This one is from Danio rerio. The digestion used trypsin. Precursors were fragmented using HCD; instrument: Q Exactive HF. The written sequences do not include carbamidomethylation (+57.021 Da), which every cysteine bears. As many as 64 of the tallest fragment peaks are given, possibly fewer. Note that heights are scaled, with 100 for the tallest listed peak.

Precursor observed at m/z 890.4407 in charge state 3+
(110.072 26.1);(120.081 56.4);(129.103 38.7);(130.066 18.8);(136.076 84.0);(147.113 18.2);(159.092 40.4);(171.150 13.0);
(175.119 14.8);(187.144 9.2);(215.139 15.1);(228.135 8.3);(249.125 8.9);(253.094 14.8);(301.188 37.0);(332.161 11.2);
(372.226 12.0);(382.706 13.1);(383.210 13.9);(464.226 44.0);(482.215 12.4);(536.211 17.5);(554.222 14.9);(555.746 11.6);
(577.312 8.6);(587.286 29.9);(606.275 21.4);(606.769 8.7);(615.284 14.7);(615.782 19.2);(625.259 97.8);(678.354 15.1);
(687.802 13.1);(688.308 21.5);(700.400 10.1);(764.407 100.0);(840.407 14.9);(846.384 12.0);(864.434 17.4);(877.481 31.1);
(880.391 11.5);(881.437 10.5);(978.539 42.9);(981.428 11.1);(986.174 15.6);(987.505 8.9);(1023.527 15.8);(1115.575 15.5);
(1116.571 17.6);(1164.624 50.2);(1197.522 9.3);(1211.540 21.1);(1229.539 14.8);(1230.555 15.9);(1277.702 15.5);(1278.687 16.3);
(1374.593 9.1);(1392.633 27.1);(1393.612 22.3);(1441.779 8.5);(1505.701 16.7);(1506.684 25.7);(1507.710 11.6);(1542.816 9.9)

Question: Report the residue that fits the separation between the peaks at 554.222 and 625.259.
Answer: That is a gap of 71.037, so it matches alanine (A) (residue mass 71.037).

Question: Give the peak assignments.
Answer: 147.113 [y1 +K], 301.188 [y3 +PG], 372.226 [y4 +A], 764.407 [y8], 382.706 [y8++], 877.481 [y9 +L], 978.539 [y10 +T], 1164.624 [y11 +W], 1277.702 [y12 +I], 253.094 [b2 +HD], 554.222 [b5 +DSV], 625.259 [b6 +A], 880.391 [b9 +PGT], 981.428 [b10 +T], 1229.539 [b12 +FT], 615.284 [b12++], 1505.701 [b14 +YI], 846.384 [b15++ +W], 129.103 [y1-H2O], 536.211 [b5-H2O], 482.215 [b10-H2O++], 555.746 [b11-H2O++], 1211.540 [b12-H2O], 606.275 [b12-H2O++], 1374.593 [b13-H2O], 687.802 [b13-H2O++], 187.144 [TL-CO internal], 215.139 [TL internal], 249.125 [TF internal], 464.226 [PASHA internal], 110.072 [imm. H], 120.081 [imm. F], 136.076 [imm. Y], 159.092 [imm. W], 615.782 [b12++ isotope], 688.308 [b13-H2O++ isotope]

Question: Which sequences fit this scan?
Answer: {"HDDSVAPGTTFTYIWTLPASHAPGK": "confident, 99%"}

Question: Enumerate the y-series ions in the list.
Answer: y1, y3, y4, y8, y9, y10, y11 and y12.